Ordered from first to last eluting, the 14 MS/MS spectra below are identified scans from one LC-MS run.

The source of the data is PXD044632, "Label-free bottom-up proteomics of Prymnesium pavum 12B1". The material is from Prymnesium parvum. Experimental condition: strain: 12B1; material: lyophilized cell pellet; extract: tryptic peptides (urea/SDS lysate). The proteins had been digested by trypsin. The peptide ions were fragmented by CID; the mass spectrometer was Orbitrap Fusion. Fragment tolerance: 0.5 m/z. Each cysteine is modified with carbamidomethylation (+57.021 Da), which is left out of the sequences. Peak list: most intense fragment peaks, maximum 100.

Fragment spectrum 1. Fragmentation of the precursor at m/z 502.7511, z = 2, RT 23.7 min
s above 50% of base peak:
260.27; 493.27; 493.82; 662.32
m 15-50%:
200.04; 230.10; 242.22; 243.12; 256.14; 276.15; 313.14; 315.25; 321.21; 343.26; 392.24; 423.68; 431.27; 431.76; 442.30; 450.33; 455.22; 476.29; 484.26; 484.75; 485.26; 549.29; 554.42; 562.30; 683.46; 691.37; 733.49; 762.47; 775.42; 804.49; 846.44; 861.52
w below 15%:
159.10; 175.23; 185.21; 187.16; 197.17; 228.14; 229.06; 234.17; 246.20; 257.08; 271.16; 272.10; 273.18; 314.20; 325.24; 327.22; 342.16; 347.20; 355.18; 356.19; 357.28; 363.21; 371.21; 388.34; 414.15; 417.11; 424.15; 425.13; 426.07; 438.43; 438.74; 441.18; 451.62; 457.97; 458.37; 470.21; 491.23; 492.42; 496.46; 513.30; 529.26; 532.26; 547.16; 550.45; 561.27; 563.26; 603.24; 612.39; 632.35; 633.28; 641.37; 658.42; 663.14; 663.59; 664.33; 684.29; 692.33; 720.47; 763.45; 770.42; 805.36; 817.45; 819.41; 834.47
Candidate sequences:
1. SAAIDAEATR, probability 99%
Intensity explained: 24%; Protein match: Uncharacterized protein (AB1Y20_023192, A0AB34JG11); Observed mass: 1003.488 Da
Marked peaks: b2 at 159.10; y1 at 175.23; b3 at 230.10; y2 at 276.15; a4 at 315.25; b4-H2O at 325.24; b4 at 343.26; y3 at 347.20; y7++ at 388.34; b5-NH3 at 441.18; y4 at 476.29; precursor-H2O++ at 493.82; b6 at 529.26; y6 at 662.32; y6 isotope at 663.14; y7 at 775.42; y8 at 846.44

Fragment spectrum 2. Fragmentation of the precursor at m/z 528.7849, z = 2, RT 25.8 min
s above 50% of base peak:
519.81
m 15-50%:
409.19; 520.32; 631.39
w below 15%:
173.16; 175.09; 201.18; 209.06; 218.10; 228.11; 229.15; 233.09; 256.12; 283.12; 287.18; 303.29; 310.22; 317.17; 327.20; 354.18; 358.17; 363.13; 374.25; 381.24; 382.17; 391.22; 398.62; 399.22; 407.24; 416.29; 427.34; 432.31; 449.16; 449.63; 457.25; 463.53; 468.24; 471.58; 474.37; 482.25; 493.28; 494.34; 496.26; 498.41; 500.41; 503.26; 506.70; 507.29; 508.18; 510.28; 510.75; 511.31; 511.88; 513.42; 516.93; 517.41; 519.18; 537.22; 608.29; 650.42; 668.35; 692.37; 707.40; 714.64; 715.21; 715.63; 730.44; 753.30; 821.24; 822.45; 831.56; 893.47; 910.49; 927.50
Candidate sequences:
1. QPTVQADVAK, probability 99%
Intensity explained: 55%; Protein match: U-box domain-containing protein (AB1Y20_000925, A0AB34K825); Observed mass: 1055.555 Da
Marked peaks: y2 at 218.10; b3-NH3 at 310.22; y3 at 317.17; b4-NH3 at 409.19; y8++ at 416.29; y4 at 432.31; y5 at 503.26; precursor-H2O++ at 519.81; b5-NH3 at 537.22; b6-NH3 at 608.29; y6 at 631.39; y7 at 730.44; b8-NH3 at 822.45; b9-NH3 at 893.47

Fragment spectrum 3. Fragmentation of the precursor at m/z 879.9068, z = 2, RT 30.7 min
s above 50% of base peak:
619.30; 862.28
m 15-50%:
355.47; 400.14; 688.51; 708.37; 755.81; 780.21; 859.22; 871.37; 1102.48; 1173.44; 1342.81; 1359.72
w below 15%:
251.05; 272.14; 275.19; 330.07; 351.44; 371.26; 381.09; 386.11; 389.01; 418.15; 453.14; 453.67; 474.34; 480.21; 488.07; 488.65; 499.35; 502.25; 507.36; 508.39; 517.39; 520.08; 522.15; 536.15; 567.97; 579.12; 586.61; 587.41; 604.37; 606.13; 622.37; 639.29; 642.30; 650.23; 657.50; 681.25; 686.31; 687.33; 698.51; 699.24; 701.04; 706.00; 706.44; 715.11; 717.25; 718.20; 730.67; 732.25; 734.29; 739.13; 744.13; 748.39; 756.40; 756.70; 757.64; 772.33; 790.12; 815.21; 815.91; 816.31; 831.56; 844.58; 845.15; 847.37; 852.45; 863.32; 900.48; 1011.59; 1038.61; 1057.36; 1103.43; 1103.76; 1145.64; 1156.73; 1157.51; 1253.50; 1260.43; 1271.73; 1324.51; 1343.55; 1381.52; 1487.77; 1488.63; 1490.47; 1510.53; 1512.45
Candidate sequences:
1. [Gln->pyro-Glu]-QHPAADQQQDASVQPR, probability 99%
Intensity explained: 26%; Protein match: Homeobox domain-containing protein (AB1Y20_021019, A0AB34JJ69); Observed mass: 1757.799 Da
Marked peaks: y2 at 272.14; y3 or b4-NH3 at 400.14; b5 at 488.07; y4 at 499.35; y10++ at 579.12; y6-H2O at 639.29; y6 at 657.50; y14++ at 755.81; y7 at 772.33; b8 at 859.22; y8 at 900.48; b10 at 1102.48; b10 isotope at 1103.43; y10 at 1156.73; b11 at 1173.44; y11-H2O at 1253.50; b12 at 1260.43; y11 at 1271.73; y12 at 1342.81; b13 at 1359.72; b14 at 1487.77

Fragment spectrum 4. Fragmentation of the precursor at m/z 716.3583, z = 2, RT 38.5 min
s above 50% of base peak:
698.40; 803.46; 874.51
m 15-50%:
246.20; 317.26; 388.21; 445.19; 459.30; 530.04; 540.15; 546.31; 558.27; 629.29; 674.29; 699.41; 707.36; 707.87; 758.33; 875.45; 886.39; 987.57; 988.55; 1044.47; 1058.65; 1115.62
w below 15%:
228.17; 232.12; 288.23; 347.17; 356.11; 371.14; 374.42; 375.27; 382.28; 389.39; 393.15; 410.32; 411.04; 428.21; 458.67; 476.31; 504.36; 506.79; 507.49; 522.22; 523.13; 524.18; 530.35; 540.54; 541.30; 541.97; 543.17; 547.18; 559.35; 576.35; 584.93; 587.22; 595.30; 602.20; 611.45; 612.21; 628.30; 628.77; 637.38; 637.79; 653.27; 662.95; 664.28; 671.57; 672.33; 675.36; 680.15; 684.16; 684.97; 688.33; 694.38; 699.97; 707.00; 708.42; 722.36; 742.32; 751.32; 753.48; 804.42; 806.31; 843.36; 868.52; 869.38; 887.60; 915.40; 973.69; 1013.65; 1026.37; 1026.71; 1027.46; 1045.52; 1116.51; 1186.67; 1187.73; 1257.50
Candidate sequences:
1. ASSQALAEQSAAAAR, probability 99%
Intensity explained: 60%; Protein match: WW domain-containing protein (AB1Y20_023664, A0AB34JHR2); Observed mass: 1430.702 Da
Marked peaks: y2 or b3 at 246.20; y3 at 317.26; b4-H2O at 356.11; y4 at 388.21; y4 isotope at 389.39; b5-NH3 at 428.21; b5 at 445.19; y5 at 459.30; y11++ at 530.04; a6 at 530.35; y6 at 546.31; y6 isotope at 547.18; b6 at 558.27; b6 isotope at 559.35; b7 at 629.29; y13++ at 637.38; y7 at 674.29; y7 isotope at 675.36; precursor-H2O++ at 707.36; b8 at 758.33; y8 at 803.46; y8 isotope at 804.42; b9-H2O at 868.52; b9-NH3 at 869.38; y9 at 874.51; y9 isotope at 875.45; b9 at 886.39; y10 at 987.57; y10 isotope at 988.55; b11 at 1044.47; b11 isotope at 1045.52; y11 at 1058.65; b12 at 1115.62; b12 isotope at 1116.51; y12 at 1186.67; y12 isotope at 1187.73; b14 at 1257.50

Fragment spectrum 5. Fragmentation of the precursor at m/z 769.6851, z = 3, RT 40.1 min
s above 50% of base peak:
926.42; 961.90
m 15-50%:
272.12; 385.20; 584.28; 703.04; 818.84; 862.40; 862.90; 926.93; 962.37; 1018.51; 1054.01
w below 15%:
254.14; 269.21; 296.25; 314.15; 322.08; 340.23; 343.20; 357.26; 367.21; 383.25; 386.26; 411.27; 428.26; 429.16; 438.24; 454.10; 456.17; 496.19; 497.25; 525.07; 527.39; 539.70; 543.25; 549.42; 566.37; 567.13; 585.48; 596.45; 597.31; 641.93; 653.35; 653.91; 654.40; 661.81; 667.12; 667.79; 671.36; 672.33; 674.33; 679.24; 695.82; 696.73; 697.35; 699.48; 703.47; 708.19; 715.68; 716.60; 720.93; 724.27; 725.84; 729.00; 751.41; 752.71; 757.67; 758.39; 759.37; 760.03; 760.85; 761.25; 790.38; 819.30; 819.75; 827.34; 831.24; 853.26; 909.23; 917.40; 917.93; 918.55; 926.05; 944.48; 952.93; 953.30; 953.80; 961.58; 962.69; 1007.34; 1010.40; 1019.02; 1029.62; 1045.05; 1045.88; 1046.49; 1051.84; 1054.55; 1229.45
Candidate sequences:
1. AEALAQSGEQEDDRCATSVAAK, probability 99%
Intensity explained: 58%; Protein match: proline--tRNA ligase (AB1Y20_000648, A0AB34K5F4); Observed mass: 2306.033 Da
Marked peaks: b3-H2O at 254.14; b3 at 272.12; a4 at 357.26; b4-H2O at 367.21; b4 at 385.20; b4 isotope at 386.26; a5 at 428.26; b5-H2O at 438.24; b5 at 456.17; b6-H2O at 566.37; b6 at 584.28; y11++ at 597.31; b7 at 671.36; b7 isotope at 672.33; y20+++ at 703.04; y13++ at 725.84; y15++ at 818.84; y16++ at 862.40; y17++ at 926.42; y18++ at 961.90; y19++ at 1018.51; y20++ at 1054.01; b12 at 1229.45

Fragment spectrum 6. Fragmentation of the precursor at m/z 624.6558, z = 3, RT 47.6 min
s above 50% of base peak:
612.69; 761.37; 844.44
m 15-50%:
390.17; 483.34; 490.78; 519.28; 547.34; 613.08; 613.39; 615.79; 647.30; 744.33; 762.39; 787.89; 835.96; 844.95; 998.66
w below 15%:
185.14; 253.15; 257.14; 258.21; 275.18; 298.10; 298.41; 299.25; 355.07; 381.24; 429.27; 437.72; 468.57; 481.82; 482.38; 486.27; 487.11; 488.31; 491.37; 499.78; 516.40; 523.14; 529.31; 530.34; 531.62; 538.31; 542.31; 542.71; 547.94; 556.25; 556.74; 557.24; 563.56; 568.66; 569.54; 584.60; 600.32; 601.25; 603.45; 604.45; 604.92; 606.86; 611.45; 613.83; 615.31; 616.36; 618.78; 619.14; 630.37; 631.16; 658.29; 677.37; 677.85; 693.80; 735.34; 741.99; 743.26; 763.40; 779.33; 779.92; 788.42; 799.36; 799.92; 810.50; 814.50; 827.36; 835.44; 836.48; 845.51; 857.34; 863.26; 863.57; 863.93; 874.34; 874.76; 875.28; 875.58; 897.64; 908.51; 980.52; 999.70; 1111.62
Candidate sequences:
1. ALLGKPTESTLNQEDQK, probability 99%
Intensity explained: 53%; Protein match: Uncharacterized protein (AB1Y20_017509, A0AB34JMU9); Observed mass: 1870.946 Da
Marked peaks: b2 at 185.14; y2-H2O at 257.14; y2 at 275.18; y6++ at 381.24; y3 at 390.17; y7++ at 437.72; b5 at 483.34; y8++ at 488.31; b10-H2O++ at 490.78; b10++ at 499.78; y4 at 519.28; y9++ at 531.62; b11-H2O++ at 547.34; b11++ at 556.25; b12++ at 613.39; y5 at 647.30; b13++ at 677.37; b14++ at 741.99; y6-NH3 at 744.33; y6 at 761.37; y6 isotope at 762.39; y14++ at 787.89; b15++ at 799.36; b8 at 810.50; y15++ at 844.44; b16++ at 863.93; y7 at 874.34; b9 at 897.64; b10-H2O at 980.52; b10 at 998.66; b10 isotope at 999.70; b11 at 1111.62

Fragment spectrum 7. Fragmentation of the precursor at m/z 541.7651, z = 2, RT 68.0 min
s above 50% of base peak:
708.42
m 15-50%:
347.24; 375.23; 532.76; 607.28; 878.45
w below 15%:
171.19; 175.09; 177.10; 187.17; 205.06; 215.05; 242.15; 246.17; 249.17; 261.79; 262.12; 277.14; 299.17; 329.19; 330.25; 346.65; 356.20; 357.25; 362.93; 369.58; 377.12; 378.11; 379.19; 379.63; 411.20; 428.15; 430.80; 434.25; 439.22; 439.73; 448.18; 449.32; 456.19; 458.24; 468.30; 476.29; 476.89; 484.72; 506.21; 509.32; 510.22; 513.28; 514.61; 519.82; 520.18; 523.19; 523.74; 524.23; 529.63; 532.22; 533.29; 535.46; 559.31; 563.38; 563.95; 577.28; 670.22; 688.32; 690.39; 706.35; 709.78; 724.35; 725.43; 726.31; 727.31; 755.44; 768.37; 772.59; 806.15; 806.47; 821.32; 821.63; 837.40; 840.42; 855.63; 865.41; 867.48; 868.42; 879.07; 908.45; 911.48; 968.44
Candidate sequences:
1. GFGITTEMAR, probability 99%
Intensity explained: 71%; Protein match: ABC transporter domain-containing protein (AB1Y20_005877, A0AB34J0P1); Observed mass: 1081.516 Da
Marked peaks: y1 at 175.09; a2 at 177.10; b2-H2O at 187.17; b2 at 205.06; y2 at 246.17; b3 at 262.12; a4 at 347.24; b4 at 375.23; y3 at 377.12; y3 isotope at 378.11; y7++ at 411.20; y8++ at 439.73; b5-H2O at 458.24; b5 at 476.29; y4 at 506.21; y9++ at 513.28; precursor-H2O++ at 532.76; b6-H2O at 559.31; b6 at 577.28; y5 at 607.28; b7-H2O at 688.32; b7 at 706.35; y6 at 708.42; b8 at 837.40; y8 at 878.45; b9 at 908.45

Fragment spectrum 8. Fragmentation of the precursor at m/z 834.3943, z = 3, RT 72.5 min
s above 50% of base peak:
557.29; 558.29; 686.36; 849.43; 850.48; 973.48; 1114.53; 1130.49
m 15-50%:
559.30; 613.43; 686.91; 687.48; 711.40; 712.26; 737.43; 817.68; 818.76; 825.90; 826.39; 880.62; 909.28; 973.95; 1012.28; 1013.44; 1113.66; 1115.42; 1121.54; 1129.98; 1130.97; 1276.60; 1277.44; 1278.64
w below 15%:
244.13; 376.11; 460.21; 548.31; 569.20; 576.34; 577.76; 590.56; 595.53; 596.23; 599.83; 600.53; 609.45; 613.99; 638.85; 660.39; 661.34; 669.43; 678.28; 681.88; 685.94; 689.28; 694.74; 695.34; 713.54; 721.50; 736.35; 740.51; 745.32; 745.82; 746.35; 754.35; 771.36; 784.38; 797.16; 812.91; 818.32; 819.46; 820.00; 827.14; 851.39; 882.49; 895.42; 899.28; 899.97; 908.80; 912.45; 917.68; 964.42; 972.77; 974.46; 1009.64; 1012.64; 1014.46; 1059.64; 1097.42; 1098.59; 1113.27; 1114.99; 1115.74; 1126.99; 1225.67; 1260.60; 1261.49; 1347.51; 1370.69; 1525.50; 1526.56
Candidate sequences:
1. KPEGGLSAVGGNSAYTYYEPTDPK, probability 90%
Intensity explained: 32%; Protein match: DUF6815 domain-containing protein (AB1Y20_002247, A0AB34J8L2); Observed mass: 2500.161 Da
Marked peaks: y2 at 244.13; y4 at 460.21; y5 at 557.29; b13++ at 577.76; b14++ at 613.43; y10++ at 638.85; b7 at 669.43; b15-H2O++ at 685.94; y6 at 686.36; b15++ at 695.34; b16-H2O++ at 736.35; b8 at 740.51; b16++ at 745.32; y7 at 849.43; y7 isotope at 850.48; b20-H2O++ or y8 at 1012.64; y9 at 1113.66; b22++ at 1129.98; b14 at 1225.67; y10 at 1276.60; y11 at 1347.51; b15-H2O at 1370.69

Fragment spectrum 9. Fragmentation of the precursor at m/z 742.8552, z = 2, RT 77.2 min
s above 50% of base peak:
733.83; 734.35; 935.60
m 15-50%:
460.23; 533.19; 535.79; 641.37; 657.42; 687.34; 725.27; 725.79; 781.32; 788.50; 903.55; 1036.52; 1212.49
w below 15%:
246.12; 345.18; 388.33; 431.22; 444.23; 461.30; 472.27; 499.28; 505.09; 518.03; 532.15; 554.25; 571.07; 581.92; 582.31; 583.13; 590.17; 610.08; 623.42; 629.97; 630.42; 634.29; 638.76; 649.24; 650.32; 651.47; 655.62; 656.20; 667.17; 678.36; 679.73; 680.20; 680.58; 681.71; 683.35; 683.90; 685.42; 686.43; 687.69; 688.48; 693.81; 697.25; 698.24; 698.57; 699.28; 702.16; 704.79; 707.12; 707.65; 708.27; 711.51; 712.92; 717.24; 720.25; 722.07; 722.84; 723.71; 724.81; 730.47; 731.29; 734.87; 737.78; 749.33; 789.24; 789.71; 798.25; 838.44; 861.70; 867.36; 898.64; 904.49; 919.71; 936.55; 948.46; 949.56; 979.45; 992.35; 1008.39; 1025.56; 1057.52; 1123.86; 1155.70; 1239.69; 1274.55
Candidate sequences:
1. GNTGGYFTGGIDVAR, probability 99%
Intensity explained: 36%; Protein match: PDZ domain-containing protein (AB1Y20_003546, A0AB34J4Z3); Observed mass: 1483.696 Da
Marked peaks: y2 at 246.12; y3 at 345.18; y4 at 460.23; y4 isotope at 461.30; b6-H2O at 532.15; b6-NH3 at 533.19; y6 at 630.42; y13++ at 657.42; b7-NH3 at 680.20; y7 at 687.34; b7 at 697.25; precursor-H2O++ at 734.35; b8-NH3 at 781.32; y8 at 788.50; b8 at 798.25; b9-NH3 at 838.44; y9 at 935.60; y9 isotope at 936.55; b11-NH3 at 1008.39; b11 at 1025.56; y11 at 1155.70; y12 at 1212.49; b13 at 1239.69

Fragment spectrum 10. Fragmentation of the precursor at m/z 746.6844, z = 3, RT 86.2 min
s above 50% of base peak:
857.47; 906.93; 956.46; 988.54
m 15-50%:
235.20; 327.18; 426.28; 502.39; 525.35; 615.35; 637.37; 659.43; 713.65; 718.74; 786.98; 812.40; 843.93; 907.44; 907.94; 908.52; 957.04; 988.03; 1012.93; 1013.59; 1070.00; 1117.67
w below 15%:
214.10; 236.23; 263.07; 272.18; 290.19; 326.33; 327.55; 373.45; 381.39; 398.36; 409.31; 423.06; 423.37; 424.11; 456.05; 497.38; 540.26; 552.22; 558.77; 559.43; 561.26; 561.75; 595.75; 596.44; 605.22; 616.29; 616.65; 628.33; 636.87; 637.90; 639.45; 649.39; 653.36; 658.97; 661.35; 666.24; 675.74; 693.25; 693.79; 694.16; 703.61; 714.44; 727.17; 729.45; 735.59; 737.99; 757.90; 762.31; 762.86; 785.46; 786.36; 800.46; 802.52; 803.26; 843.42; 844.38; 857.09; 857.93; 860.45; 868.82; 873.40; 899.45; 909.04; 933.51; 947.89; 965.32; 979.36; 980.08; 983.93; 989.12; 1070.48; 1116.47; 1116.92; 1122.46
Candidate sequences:
1. VNIVVNYDMPDSSDTYLHR, probability 99%
Intensity explained: 31%; Protein match: RNA helicase (AB1Y20_005435, A0AB34J456); Observed mass: 2237.031 Da
Marked peaks: b2 at 214.10; b3 at 327.18; b4 at 426.28; b5 at 525.35; y10++ at 595.75; b6 at 639.45; y11++ at 661.35; y12++ at 718.74; b7-NH3 at 785.46; y13++ at 800.46; b7 at 802.52; y14++ at 857.47; y7-H2O at 873.40; y15++ at 906.93; y16++ at 956.46; y17++ at 1012.93; y18++ at 1070.00

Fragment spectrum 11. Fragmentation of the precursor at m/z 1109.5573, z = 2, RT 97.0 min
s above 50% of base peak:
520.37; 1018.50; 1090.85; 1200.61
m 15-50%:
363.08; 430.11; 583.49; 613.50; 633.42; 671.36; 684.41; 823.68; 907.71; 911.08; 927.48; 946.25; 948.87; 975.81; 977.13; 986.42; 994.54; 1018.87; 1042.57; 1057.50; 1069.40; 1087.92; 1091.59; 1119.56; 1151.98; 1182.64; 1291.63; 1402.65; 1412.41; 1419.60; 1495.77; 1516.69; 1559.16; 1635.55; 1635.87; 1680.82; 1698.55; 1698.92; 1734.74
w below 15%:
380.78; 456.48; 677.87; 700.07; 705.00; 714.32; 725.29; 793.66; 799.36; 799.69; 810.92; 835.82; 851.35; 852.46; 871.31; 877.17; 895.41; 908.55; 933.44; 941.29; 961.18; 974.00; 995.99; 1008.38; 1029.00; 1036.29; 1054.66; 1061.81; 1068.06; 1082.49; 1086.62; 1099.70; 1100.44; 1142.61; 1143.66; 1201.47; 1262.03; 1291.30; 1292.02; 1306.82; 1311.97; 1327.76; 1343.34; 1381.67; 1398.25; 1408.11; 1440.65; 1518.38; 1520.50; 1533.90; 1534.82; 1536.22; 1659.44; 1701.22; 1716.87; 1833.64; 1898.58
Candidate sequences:
1. LASLVVTDQGDTPCQLPTFR, probability 99%
Intensity explained: 37%; Protein match: Uncharacterized protein (AB1Y20_014448, A0AB34IGT1); Observed mass: 2217.100 Da
Marked peaks: y4 at 520.37; b6 at 583.49; y5 at 633.42; b7 at 684.41; b8 at 799.36; b9 at 927.48; y17++ at 974.00; y8 at 1018.50; b11-NH3 at 1082.49; b11 at 1099.70; precursor-H2O++ at 1100.44; y9 at 1119.56; b12-H2O at 1182.64; b12 at 1200.61; b12 isotope at 1201.47; y11 at 1291.63; y12-NH3 at 1402.65; y12 at 1419.60; b14-NH3 at 1440.65; y13-H2O at 1516.69; y13 at 1534.82; y14 at 1635.87; b16-H2O at 1680.82; b16 at 1698.55; y15 at 1734.74

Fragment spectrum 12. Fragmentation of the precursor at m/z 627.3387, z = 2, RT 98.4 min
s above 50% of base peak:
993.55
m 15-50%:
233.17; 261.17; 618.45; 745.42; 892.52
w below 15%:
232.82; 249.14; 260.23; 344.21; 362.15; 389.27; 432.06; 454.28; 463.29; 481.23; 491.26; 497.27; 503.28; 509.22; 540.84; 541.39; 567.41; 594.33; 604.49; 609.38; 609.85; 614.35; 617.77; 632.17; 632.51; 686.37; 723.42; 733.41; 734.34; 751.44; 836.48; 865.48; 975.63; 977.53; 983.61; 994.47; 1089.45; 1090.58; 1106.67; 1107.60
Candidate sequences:
1. FITFIENELK, probability 99%
Intensity explained: 86%; Protein match: Glutathione transferase (AB1Y20_001821, A0AB34K9P9); Observed mass: 1252.663 Da
Marked peaks: a2 at 233.17; y2 at 260.23; b2 at 261.17; b3-H2O at 344.21; b3 at 362.15; y3 at 389.27; b4-H2O at 491.26; y8++ at 497.27; y4 at 503.28; b4 at 509.22; a5 at 594.33; b5-H2O at 604.49; y5-H2O at 614.35; precursor-H2O++ at 618.45; b6-H2O at 733.41; y6 at 745.42; b6 at 751.44; b7 at 865.48; y7 at 892.52; b8-NH3 at 977.53; y8 at 993.55; b8 at 994.47; b9-NH3 at 1090.58; b9 at 1107.60

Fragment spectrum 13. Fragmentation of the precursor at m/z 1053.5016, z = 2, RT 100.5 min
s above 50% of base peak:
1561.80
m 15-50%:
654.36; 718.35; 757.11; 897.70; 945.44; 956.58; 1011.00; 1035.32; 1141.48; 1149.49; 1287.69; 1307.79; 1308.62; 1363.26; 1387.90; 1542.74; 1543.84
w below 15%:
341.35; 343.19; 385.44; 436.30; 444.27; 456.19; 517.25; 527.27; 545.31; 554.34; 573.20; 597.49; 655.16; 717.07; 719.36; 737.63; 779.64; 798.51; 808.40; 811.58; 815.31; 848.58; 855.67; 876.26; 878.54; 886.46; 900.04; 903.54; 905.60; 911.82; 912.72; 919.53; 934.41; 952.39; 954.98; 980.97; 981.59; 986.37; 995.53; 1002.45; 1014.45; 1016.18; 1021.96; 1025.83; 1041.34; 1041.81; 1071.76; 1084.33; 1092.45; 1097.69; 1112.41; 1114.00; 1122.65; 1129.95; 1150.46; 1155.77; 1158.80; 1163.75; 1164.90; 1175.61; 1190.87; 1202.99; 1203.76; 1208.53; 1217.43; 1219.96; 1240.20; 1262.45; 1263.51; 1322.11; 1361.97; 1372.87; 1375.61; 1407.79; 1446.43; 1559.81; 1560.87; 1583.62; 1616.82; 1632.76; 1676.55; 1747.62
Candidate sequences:
1. VCTIAPGVFETPMMAAAPDK, probability 90%
Intensity explained: 23%; Protein match: 3-hydroxyacyl-CoA dehydrogenase type-2 (AB1Y20_015077, A0AB34JZB8); Observed mass: 2104.989 Da
Marked peaks: b3-H2O at 343.19; b4-H2O at 456.19; a5 or y10++ at 517.25; b5-H2O at 527.27; b5 at 545.31; y6-H2O at 554.34; b8 at 798.51; b9 at 945.44; y10-H2O at 1014.45; b11 at 1175.61; y12 at 1308.62; y13 at 1407.79; y15-H2O at 1543.84; y15 at 1561.80; y16 at 1632.76

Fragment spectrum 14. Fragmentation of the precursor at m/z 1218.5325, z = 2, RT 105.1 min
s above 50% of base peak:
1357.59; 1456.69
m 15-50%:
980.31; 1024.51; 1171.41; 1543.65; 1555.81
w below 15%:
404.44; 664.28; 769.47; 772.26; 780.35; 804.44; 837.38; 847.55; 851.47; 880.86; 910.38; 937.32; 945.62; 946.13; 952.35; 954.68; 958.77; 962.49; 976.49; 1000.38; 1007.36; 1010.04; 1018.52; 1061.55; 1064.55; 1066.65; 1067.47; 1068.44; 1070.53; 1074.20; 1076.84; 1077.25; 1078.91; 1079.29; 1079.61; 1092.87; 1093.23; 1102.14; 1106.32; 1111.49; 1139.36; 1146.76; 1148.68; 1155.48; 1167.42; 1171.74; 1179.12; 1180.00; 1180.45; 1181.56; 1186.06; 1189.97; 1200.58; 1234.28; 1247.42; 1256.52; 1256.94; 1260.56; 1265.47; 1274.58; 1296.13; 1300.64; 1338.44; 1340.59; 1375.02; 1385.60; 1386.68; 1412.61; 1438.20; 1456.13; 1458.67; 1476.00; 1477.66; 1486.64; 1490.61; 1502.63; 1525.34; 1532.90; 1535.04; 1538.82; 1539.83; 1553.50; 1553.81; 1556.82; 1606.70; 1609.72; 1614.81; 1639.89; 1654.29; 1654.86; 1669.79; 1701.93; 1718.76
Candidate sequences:
1. TDGVDTEYVVGEFNCSCVGISK, probability 90%
Intensity explained: 38%; Protein match: DUF6815 domain-containing protein (AB1Y20_002247, A0AB34J8L2); Observed mass: 2435.050 Da
Marked peaks: y4 at 404.44; y8 at 910.38; a9 at 952.35; b9-H2O at 962.49; b9 at 980.31; y9 at 1024.51; b10-H2O at 1061.55; b10 at 1079.61; y10 at 1171.41; b12 at 1265.47; y11 at 1300.64; y12-NH3 at 1340.59; y12 at 1357.59; b13 at 1412.61; y13 at 1456.69; y14-NH3 at 1538.82; y14-NH3 isotope at 1539.83; y14 at 1555.81; y14 isotope at 1556.82; b15-NH3 at 1669.79; y15 at 1718.76